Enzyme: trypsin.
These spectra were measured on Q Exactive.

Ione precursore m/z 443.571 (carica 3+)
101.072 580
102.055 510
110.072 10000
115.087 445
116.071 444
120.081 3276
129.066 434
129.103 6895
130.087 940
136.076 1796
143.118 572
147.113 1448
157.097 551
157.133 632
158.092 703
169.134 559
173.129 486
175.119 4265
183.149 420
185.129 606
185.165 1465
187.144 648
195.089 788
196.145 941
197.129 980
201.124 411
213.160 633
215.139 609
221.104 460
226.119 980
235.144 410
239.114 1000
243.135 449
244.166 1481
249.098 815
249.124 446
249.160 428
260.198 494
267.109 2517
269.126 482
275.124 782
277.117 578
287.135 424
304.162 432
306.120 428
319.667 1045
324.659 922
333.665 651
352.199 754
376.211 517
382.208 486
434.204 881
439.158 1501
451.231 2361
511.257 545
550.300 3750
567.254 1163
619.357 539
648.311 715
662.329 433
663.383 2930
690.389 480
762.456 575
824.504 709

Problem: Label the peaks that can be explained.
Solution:
m/z 102.055: E immonium
m/z 110.072: H immonium
m/z 120.081: F immonium
m/z 158.092: y1-NH3
m/z 175.119: y1
m/z 185.165: int VI-CO
m/z 213.160: int VI
m/z 226.119: y3++
m/z 239.114: a2
m/z 249.098: b2-H2O
m/z 249.124: int FE-CO
m/z 267.109: b2
m/z 275.124: b5-H2O++
m/z 277.117: int FE
m/z 287.135: y2-NH3
m/z 304.162: y2
m/z 306.120: b3-H2O
m/z 324.659: b6-H2O++
m/z 333.665: b6++
m/z 434.204: y3-NH3
m/z 439.158: b4
m/z 451.231: y3
m/z 550.300: y4
m/z 567.254: b5
m/z 648.311: b6-H2O
m/z 663.383: y5
m/z 762.456: y6

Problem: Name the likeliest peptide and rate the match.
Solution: HEGDKVIVFER
Probability correct: 0.99
Lower-ranked matches: nothing close

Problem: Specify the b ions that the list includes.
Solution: b2, b4, b5 and b6.

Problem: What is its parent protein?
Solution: 1,4-alpha-glucan-branching enzyme (NCU05429, V5IQZ6), residues 610 to 620.

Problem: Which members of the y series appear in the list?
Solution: y1, y2, y3, y4, y5 and y6.